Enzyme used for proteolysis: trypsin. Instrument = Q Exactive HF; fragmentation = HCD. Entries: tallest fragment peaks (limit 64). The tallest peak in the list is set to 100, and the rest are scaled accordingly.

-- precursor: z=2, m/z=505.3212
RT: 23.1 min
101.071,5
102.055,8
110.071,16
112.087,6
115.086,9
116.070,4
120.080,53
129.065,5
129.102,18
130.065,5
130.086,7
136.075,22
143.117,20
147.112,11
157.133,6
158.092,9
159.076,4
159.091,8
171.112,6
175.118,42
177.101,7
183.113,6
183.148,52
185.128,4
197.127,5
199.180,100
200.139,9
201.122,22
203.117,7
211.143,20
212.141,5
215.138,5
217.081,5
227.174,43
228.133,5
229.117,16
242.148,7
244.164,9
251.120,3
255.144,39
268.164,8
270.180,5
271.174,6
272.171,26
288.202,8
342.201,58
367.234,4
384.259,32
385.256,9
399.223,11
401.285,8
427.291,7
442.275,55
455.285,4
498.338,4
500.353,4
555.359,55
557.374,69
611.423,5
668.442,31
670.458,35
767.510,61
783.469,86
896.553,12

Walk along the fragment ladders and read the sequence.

The precursor is at m/z 505.3212, its charge is 2+, and its neutral mass is 1008.628 Da.

From a start of water plus a proton (19.018), the y ions read from the C-terminal end:
y1 175.118: +156.100 = R
y2 272.171: +97.053 = P
y3 385.256: +113.085 = L/I
y4 442.275: +57.019 = G
y5 555.359: +113.084 = L/I
y6 668.442: +113.083 = L/I
y7 783.469: +115.027 = D
y8 896.553: +113.084 = L/I
What remains between the final y ion and the whole peptide (MH+)? 113.08 = L/I

The b ions, taken from the N-terminus, build up from a proton (1.007):
b2 227.174: +226.167 = maybe L/I + L/I
b3 342.201: +115.027 = D
b4 455.285: +113.084 = L/I

The peptide matched here is LLDILGIPR; its mass is calculated as 1008.633 Da. Caveat: nothing in these steps tells L from I.

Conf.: 0.99
Peak assignments: Imm-R-NH3 (112.087); int(LG-CO) (143.117); y1-NH3 (158.092); int(LG) (171.112); y1 (175.118); int(IP-CO) (183.148); a2 (199.180); int(LD-CO) (201.122); int(IP) (211.143); b2 (227.174); int(LD) (229.117); y2-NH3 (255.144); int(GIP) (268.164); y2 (272.171); b3 (342.201); y3 (385.256); int(DILG) (399.223); a4 (427.291); y4 (442.275); b4 (455.285); y5 (555.359); y6 (668.442); y7 (783.469); y8 (896.553)